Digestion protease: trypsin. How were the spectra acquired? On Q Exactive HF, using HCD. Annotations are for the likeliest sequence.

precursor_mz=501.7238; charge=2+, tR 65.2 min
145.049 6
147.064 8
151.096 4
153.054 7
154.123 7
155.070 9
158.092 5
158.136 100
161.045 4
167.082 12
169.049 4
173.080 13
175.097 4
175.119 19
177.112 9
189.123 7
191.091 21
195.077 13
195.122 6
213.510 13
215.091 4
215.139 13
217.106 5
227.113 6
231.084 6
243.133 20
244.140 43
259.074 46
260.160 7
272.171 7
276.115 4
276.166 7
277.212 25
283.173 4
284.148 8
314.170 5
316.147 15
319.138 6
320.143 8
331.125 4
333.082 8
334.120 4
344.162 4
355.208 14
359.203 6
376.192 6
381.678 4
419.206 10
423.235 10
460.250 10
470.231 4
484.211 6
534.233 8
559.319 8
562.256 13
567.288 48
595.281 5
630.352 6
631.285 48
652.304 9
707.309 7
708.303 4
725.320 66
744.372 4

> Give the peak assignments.
y1-NH3 (158.09), y1 (175.12), b2-CH4SO (195.08), b2 (259.07), y2 (272.17), y5-CH4SO²⁺ (284.15), y5²⁺ (316.15), a3 (344.16), y3-CH4SO (355.21), y3 (419.21), y4 (534.23), y5-CH4SO (567.29), y5 (631.29), y6 (744.37)

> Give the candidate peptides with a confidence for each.
[Gln->pyro-Glu]-QM[Oxidation]IPDM[Oxidation]PR (99%)

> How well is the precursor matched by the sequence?
From the calculated m/z, 501.7228, an error of +2.0 ppm follows.

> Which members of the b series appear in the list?
b2.

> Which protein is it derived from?
SAM domain-containing protein (CHLRE_10g419950v5, A0A2K3D937), residues 444 to 451.

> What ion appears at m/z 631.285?
At m/z 631.285: y5, corresponding to the last 5 residues (PDMPR), charge 1+.